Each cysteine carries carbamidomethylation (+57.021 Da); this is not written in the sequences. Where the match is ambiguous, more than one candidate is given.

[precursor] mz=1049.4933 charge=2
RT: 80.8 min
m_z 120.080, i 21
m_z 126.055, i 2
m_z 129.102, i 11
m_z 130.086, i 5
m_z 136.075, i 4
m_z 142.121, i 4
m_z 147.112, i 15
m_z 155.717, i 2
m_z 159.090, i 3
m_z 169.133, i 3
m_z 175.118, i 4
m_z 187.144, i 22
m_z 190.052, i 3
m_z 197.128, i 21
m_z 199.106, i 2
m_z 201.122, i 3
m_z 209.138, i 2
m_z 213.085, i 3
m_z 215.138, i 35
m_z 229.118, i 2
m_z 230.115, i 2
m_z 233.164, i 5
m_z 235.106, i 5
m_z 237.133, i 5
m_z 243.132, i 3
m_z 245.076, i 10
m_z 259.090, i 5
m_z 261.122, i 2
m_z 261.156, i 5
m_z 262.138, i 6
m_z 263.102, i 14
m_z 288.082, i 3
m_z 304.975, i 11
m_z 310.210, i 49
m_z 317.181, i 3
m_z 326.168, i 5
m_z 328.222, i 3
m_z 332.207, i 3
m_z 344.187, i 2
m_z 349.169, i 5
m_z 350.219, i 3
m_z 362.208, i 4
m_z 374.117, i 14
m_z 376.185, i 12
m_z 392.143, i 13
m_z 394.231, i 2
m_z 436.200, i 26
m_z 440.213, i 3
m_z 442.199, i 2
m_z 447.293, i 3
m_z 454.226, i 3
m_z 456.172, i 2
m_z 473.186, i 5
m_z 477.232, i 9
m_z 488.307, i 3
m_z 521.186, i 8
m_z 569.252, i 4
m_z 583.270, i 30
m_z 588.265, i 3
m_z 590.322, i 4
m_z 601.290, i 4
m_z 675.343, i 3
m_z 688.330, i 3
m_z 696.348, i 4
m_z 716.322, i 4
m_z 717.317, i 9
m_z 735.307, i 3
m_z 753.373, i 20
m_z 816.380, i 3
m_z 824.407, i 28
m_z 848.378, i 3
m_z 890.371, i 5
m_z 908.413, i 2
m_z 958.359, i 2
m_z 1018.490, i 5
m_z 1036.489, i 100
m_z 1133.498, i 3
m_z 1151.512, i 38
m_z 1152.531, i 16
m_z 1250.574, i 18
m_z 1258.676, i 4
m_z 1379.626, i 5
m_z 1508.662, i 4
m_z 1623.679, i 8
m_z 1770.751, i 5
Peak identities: 120.080 is Imm-F; 129.102 is y1-18; 130.086 is y1-17; 147.112 is y1; 187.144 is a2; 197.128 is b2-18; 201.122 is internal EV-28; 213.085 is internal DP; 215.138 is b2; 229.118 is internal EV; 233.164 is internal IF-28; 235.106 is internal FS; 245.076 is internal DE; 259.090 is internal EE; 261.156 is internal IF; 262.138 is y2; 263.102 is internal FD; 310.210 is b3-18; 328.222 is b3; 349.169 is y3; 362.208 is internal TIF; 374.117 is internal DEE; 376.185 is internal IFD; 392.143 is internal FDE; 436.200 is y4; 454.226 is internal PDAGL; 473.186 is internal DEEV; 477.232 is internal TIFD; 521.186 is internal FDEE; 583.270 is y5; 590.322 is b5; 601.290 is internal PDAGLF; 696.348 is y6; 753.373 is y7; 824.407 is y8; 1018.490 is y10-18; 1036.489 is y10; 1133.498 is y11-18; 1151.512 is y11; 1250.574 is y12; 1379.626 is y13; 1508.662 is y14; 1623.679 is y15; 1770.751 is y16
Match: LTIFDEEVDPDAGLFSSDK
Match probability: 99%
Alternatives: -
Calculated monoisotopic mass: 2096.9790 Da
Precursor mass error: -3.3 ppm
Bond coverage: 16 of 18
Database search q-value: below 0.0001
Protein's organism: Mus musculus
Neutral mass: 2096.972 Da

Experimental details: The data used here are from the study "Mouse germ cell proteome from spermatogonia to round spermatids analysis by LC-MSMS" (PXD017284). The origin of the sample is Mus musculus. Sample details: material: male germ cells; fraction: fraction 1. Protein cleavage by trypsin. Spectra from Q Exactive HF, fragmentation method HCD.